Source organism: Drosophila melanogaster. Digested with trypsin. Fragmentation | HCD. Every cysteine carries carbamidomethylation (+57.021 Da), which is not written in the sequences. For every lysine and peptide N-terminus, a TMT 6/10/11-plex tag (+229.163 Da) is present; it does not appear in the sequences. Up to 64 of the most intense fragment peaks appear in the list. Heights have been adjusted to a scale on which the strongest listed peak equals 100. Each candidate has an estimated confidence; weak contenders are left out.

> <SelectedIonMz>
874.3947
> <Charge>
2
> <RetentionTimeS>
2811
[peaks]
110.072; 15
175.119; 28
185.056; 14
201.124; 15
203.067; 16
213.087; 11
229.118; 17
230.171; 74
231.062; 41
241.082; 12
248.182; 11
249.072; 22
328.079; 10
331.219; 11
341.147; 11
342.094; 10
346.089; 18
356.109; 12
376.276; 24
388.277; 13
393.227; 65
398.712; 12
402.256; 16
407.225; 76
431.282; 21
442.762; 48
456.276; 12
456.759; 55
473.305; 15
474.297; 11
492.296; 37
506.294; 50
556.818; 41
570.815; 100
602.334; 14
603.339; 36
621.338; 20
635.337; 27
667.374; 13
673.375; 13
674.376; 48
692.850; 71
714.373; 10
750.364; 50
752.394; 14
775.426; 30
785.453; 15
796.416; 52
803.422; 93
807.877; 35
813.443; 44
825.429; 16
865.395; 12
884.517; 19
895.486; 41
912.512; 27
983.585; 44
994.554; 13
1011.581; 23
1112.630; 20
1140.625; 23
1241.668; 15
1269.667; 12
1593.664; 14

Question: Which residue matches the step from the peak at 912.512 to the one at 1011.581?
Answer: Here the gap is 99.069, a match for valine (V) with its residue mass of 99.068.

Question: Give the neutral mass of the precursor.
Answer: (m/z − 1.00728) × 2 = 1746.775 Da.

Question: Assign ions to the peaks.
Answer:
m/z 249.072: y2
m/z 473.305: b2
m/z 813.443: b5
m/z 912.512: b6
m/z 456.759: b6^2+
m/z 1011.581: b7
m/z 506.294: b7^2+
m/z 1140.625: b8
m/z 570.815: b8^2+
m/z 1269.667: b9
m/z 635.337: b9^2+
m/z 692.850: b10^2+
m/z 750.364: b11^2+
m/z 807.877: b12^2+
m/z 231.062: y2-H2O
m/z 346.089: y3-H2O
m/z 456.276: b2-NH3
m/z 667.374: b4-NH3
m/z 796.416: b5-NH3
m/z 895.486: b6-NH3
m/z 994.554: b7-NH3
m/z 785.453: a5
m/z 884.517: a6
m/z 983.585: a7
m/z 1112.630: a8
m/z 1241.668: a9
m/z 865.395: precursor-H2O^2+
m/z 201.124: internal EV-CO
m/z 229.118: internal EV
m/z 341.147: internal PNE
m/z 230.171: intact tag

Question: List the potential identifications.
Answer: SRPNEVVEEDDDD (0.99)